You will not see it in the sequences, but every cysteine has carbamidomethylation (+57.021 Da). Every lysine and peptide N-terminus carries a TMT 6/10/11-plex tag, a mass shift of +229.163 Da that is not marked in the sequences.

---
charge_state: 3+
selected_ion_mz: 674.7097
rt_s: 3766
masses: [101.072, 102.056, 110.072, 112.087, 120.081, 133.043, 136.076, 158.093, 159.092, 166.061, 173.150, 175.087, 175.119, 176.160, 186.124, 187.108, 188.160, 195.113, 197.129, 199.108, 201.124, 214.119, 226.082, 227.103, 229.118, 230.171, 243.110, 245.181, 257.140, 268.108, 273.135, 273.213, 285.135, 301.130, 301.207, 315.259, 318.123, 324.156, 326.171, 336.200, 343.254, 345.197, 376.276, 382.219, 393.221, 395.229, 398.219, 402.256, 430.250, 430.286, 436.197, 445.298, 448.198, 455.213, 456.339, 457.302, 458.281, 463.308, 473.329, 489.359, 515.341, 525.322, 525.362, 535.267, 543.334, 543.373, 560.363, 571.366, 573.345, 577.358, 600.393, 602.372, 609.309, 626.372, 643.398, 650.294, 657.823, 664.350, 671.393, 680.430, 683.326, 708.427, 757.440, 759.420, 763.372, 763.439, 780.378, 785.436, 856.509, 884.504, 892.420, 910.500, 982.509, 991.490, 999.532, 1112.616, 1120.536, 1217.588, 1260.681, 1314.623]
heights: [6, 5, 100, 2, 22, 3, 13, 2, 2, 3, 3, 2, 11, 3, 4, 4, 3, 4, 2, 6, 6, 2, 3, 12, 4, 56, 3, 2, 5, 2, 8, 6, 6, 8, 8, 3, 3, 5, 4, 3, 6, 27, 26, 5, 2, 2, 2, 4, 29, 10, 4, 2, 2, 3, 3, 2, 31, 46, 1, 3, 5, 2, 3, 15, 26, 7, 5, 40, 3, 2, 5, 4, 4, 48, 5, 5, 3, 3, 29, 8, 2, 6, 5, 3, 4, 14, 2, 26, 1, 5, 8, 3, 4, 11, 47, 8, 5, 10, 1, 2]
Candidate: AELQNVDLFHYSK, confident
PTMs: only the fixed ones | Chemical formula: C87[13C]8H146N20[15N]2O26 | Precursor mass error: +4.2 ppm | Share of listed intensity explained: 63% | Bond coverage: 12 of 12 | Species: Mus musculus | Measured neutral mass: 2021.107 Da | Stretches of unproven order: none
Interpreted peaks:
* 376.276 = y1
* 463.308 = y2
* 626.372 = y3
* 382.219 = y4++
* 910.500 = y5
* 301.207 = b1
* 430.250 = b2
* 543.334 = b3
* 671.393 = b4
* 785.436 = b5
* 884.504 = b6
* 999.532 = b7
* 1112.616 = b8
* 445.298 = y2-H2O
* 525.322 = b3-H2O
* 982.509 = b7-NH3
* 273.213 = a1
* 402.256 = a2
* 515.341 = a3
* 643.398 = a4
* 757.440 = a5
* 856.509 = a6
* 186.124 = internal NV-CO
* 201.124 = internal DL-CO
* 214.119 = internal NV
* 229.118 = internal DL
* 243.110 = internal QN
* 257.140 = internal FH-CO
* 273.135 = internal HY-CO
* 285.135 = internal FH
* 301.130 = internal HY
* 398.219 = internal LFH
* 448.198 = internal FHY
* 101.072 = Q immonium
* 102.056 = E immonium
* 110.072 = H immonium
* 120.081 = F immonium
* 136.076 = Y immonium
* 230.171 = intact tag
Likely interfering peptide: DILHPPEVELDVTCR (3+, m/z 674.69): y1 175.119, y3 436.197, b2 458.281, y4 535.267, b3 571.366, y5 650.294, b4 708.427, y7 892.420, y8 991.490, y9 1120.536, y10 1217.588

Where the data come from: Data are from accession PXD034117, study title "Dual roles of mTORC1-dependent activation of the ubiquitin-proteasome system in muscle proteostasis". The sample comes from Mus musculus. For digestion, trypsin was used. The mass spectrometer was Q Exactive HF.